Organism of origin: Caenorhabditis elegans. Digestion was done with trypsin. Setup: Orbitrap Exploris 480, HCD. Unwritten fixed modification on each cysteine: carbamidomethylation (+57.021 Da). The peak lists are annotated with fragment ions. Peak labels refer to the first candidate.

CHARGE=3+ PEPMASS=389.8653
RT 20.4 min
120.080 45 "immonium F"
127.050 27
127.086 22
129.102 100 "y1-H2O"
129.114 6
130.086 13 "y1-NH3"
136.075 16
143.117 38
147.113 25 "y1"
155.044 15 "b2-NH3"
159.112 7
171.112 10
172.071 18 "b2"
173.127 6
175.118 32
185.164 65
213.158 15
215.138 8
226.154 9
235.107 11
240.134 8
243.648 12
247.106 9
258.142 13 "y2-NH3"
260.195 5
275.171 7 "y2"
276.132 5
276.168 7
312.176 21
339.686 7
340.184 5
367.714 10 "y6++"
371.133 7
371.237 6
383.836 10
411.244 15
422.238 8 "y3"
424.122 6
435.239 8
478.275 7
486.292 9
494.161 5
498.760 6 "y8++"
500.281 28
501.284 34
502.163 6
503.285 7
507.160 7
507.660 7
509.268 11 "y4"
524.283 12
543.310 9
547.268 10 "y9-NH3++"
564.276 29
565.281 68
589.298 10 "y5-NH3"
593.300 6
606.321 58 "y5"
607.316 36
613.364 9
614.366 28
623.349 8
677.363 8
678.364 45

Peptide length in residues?
Its length is 10 residues.

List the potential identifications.
GNDFKPSFQK
Estimated probability: 0.99

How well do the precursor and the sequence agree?
With a calculated m/z of 389.8646, the error comes to +1.8 ppm.